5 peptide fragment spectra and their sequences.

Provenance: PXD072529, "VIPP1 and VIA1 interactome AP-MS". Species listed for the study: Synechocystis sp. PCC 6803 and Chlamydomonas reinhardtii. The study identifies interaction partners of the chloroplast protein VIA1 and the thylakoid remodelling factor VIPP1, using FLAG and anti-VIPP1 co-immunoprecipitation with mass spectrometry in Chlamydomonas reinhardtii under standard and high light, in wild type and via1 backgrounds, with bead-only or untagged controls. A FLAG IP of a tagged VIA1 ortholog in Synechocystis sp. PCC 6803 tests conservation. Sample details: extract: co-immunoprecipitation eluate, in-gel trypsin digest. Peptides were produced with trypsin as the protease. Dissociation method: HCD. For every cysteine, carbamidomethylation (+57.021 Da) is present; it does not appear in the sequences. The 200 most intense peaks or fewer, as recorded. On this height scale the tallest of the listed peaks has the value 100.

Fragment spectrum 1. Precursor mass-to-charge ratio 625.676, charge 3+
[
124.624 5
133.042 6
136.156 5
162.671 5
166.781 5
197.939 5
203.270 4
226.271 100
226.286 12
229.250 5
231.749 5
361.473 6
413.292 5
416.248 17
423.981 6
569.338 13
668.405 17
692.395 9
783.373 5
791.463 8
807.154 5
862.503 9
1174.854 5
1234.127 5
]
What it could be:
#1 RLDALVCNAAVYLPTAK - 90%
Elemental formula: C83H139N23O24S | Bond coverage: 6 of 16 | Observed mass: 1874.006 Da
Fragment annotation: 416.248 is y4, 668.405 is b6, 569.338 is b5, 692.395 is y6, 862.503 is y8, 791.463 is y7, 133.042 is Imm-C(cam)

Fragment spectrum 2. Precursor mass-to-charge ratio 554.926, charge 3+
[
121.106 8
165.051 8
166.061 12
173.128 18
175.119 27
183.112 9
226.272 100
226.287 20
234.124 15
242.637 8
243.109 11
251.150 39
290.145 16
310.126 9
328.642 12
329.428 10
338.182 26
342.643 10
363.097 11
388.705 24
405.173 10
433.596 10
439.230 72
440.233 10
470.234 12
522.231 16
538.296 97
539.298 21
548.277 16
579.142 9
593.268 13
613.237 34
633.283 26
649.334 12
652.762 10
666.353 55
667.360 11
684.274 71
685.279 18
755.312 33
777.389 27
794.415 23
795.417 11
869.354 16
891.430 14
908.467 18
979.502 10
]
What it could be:
#1 IHSDCAANQQVTYR - 99%
Elemental formula: C68H107N23O24S | Bond coverage: 10 of 13 | Observed mass: 1661.756 Da
Fragment annotation: 538.296 is y4, 439.230 is y3, 684.274 is b6, 666.353 is y5, 251.150 is b2, 613.237 is b5, 755.312 is b7, 175.119 is y1, 777.389 is y6-17, 338.182 is b3, 388.705 is y6-18^2, 794.415 is y6, 539.298 is y4 13C, 685.279 is b6 13C, 908.467 is y7, 869.354 is b8, 891.430 is y7-17, 649.334 is y5-17, 470.234 is internal-NQQV, 363.097 is internal-SDC, 795.417 is y6 13C, 243.109 is internal-NQ, 667.360 is y5 13C, 979.502 is y8, 342.643 is b6^2, 440.233 is y3 13C

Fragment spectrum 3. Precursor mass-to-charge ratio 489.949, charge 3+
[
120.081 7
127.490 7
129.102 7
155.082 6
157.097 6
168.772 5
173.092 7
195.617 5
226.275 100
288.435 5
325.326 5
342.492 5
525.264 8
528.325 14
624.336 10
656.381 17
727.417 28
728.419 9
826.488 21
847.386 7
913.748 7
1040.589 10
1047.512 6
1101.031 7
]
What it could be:
#1 VGTAVDVVAQAGRPK - 90%
Elemental formula: C63H110N20O20 | Bond coverage: 6 of 14 | Observed mass: 1466.825 Da
Fragment annotation: 727.417 is y7, 826.488 is y8, 656.381 is y6, 528.325 is y5, 1040.589 is y10, 624.336 is b7-18, 728.419 is y7 13C, 525.264 is b6-18, 173.092 is internal-TA, 129.102 is a2, 157.097 is b2, 155.082 is internal-TA-18

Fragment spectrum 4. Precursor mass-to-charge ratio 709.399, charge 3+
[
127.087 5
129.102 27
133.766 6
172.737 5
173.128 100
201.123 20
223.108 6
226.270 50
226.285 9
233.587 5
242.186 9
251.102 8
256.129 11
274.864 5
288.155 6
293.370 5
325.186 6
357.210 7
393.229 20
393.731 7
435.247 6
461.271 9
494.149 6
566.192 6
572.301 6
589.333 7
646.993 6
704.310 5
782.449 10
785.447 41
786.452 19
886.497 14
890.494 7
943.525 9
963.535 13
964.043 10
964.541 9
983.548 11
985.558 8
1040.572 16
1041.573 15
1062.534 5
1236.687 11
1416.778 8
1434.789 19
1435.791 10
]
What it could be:
#1 TVSYLKPTPVGPTPVQSVQK - 99%
Elemental formula: C97H160N24O29 | Bond coverage: 10 of 19 | Observed mass: 2125.175 Da
Fragment annotation: 173.128 is a2, 785.447 is y7, 129.102 is y1-18, 393.229 is y7^2, 201.123 is b2, 1434.789 is y14, 786.452 is y7 13C, 1040.572 is y10, 1041.573 is y10 13C, 886.497 is y8, 963.535 is y18^2, 256.129 is internal-GPT, 1236.687 is y12, 983.548 is y9, 964.043 is y18^2 13C, 1435.791 is y14 13C, 964.541 is y18^2 13C2, 461.271 is y4, 242.186 is internal-LK, 1416.778 is y14-18, 251.102 is internal-SY, 589.333 is y5, 890.494 is b8, 393.731 is y7^2 13C, 357.210 is y3-17, 288.155 is b3, 223.108 is internal-SY-28, 572.301 is y5-17, 325.186 is internal-PVQ

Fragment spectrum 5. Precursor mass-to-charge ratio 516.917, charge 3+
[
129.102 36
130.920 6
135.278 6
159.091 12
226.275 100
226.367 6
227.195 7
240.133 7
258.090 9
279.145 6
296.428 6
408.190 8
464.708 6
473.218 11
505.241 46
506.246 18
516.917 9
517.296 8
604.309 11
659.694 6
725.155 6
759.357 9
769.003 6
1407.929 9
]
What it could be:
#1 KEDEEKWVPCTK - 90%
Elemental formula: C67H105N17O23S | Bond coverage: 4 of 11 | Observed mass: 1547.729 Da
Fragment annotation: 505.241 is y4, 129.102 is y1-18, 506.246 is y4 13C, 159.091 is Imm-W, 473.218 is b7^2, 604.309 is y5, 759.357 is b6, 516.917 is prec^3, 408.190 is y3, 240.133 is b2-18, 464.708 is b7-17^2